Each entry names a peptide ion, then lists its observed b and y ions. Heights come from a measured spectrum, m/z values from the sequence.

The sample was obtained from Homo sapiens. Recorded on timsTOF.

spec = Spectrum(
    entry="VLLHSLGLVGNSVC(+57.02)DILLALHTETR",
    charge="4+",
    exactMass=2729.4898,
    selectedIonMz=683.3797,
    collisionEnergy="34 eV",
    peak_mz=[643.316,663.419,720.440,721.377,756.400,814.427,827.437,833.524,899.959,932.593,940.521,989.614,1053.605],
    rel_int=[12,11,40,92,79,55,63,100,58,53,52,43,33],
    ann=["y(5)","b(6)","b(7)","y(12)++","y(6)","y(14)++","y(7)","b(8)","y(16)++","b(9)","y(8)","b(10)","y(9)"]
)

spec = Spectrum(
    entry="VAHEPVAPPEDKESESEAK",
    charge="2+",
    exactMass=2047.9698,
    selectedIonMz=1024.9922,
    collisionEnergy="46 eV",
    peak_mz=[308.172,437.214,534.267,650.299,704.373,907.437,1027.521,1416.649],
    rel_int=[87,54,100,53,18,25,8,59],
    ann=["b(3)","b(4)","b(5)","y(6)","b(7)","y(8)","b(10)","y(13)"]
)

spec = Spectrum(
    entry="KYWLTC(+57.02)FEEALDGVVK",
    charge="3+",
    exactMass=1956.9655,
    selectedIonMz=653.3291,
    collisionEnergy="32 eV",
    peak_mz=[246.181,478.245,517.298,630.382,684.329,692.377,701.419,830.462,852.407,959.504,999.476],
    rel_int=[35,41,65,100,62,64,83,20,54,48,60],
    ann=["y(2)","b(3)","y(5)","y(6)","y(12)++","b(5)","y(7)","y(8)","b(6)","y(9)","b(7)"]
)

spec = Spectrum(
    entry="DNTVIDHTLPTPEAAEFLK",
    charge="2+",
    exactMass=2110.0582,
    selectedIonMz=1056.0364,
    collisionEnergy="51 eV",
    peak_mz=[430.193,543.277,678.382,795.363,896.411,904.477,1009.495,1102.578,1453.769,1568.796],
    rel_int=[100,36,72,58,79,43,73,50,21,33],
    ann=["b(4)","b(5)","y(6)","b(7)","b(8)","y(8)","b(9)","y(10)","y(13)","y(14)"]
)

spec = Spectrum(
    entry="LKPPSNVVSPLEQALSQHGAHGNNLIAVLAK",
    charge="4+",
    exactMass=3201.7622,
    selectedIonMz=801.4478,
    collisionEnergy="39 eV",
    peak_mz=[331.234,368.721,430.302,461.771,501.340,523.324,575.341,614.424,637.367,695.390,707.899,736.435,771.929,815.445,835.504,841.551,871.987,922.536,955.594,963.526,971.534,1012.615,1019.588,1027.555,1036.056,1141.124,1149.674,1261.715],
    rel_int=[69,69,66,33,33,54,33,39,26,34,43,25,87,42,17,15,100,13,29,6,42,47,42,63,49,15,15,34],
    ann=["y(3)","b(7)++","y(4)","b(9)++","y(5)","b(5)","y(11)++","y(6)","b(6)","b(13)++","y(14)++","b(7)","y(15)++","y(16)++","b(8)","y(8)","y(17)++","b(9)","y(9)","b(18)++","y(19)++","y(10)","b(10)","b(20)++","y(20)++","y(22)++","y(11)","b(12)"]
)

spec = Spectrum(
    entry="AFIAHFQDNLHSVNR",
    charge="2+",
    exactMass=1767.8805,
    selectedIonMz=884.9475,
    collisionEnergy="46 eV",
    peak_mz=[289.162,403.234,475.262,540.293,612.321,687.361,815.420,839.448,930.447,954.475,1044.490,1082.534,1157.574,1229.602,1294.633,1437.698],
    rel_int=[51,100,37,9,28,39,36,73,35,7,45,31,24,7,9,28],
    ann=["y(2)","b(4)","y(4)","b(5)","y(5)","b(6)","b(7)","y(7)","b(8)","y(8)","b(9)","y(9)","b(10)","y(10)","b(11)","y(12)"]
)

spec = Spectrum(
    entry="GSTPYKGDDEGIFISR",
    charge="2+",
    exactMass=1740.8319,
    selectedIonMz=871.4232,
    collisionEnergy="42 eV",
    peak_mz=[262.151,375.235,522.303,635.388,692.409,806.368,821.452,921.395,1107.459,1108.527,1236.622,1496.738],
    rel_int=[78,22,46,45,19,54,31,34,54,100,21,64],
    ann=["y(2)","y(3)","y(4)","y(5)","y(6)","b(8)","y(7)","b(9)","b(11)","y(10)","y(11)","y(13)"]
)

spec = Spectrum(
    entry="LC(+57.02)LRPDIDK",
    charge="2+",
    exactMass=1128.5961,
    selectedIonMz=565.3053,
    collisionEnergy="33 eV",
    peak_mz=[274.122,375.224,490.251,543.307,587.304,640.360,755.387,856.489,868.471,983.498,1016.519],
    rel_int=[33,27,46,31,41,51,100,35,36,20,61],
    ann=["b(2)","y(3)","y(4)","b(4)","y(5)","b(5)","b(6)","y(7)","b(7)","b(8)","y(8)"]
)

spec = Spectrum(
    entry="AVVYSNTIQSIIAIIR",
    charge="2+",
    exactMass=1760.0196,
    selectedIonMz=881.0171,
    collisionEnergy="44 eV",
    peak_mz=[270.181,288.203,401.287,433.245,472.324,585.408,698.492,735.367,785.524,848.451,913.583,1026.667,1063.542,1127.715,1241.758],
    rel_int=[77,76,65,8,73,57,100,81,77,57,85,16,63,19,8],
    ann=["b(3)","y(2)","y(3)","b(4)","y(4)","y(5)","y(6)","b(7)","y(7)","b(8)","y(8)","y(9)","b(10)","y(10)","y(11)"]
)

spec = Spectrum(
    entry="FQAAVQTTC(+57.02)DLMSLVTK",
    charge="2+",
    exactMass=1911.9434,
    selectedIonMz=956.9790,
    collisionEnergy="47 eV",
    peak_mz=[276.134,347.171,418.208,460.313,517.277,547.345,645.336,678.385,746.383,791.470,1066.527,1167.575,1268.622,1396.681,1495.750,1566.787],
    rel_int=[66,100,73,100,40,53,56,23,29,30,13,24,16,29,26,21],
    ann=["b(2)","b(3)","b(4)","y(4)","b(5)","y(5)","b(6)","y(6)","b(7)","y(7)","y(9)","y(10)","y(11)","y(12)","y(13)","y(14)"]
)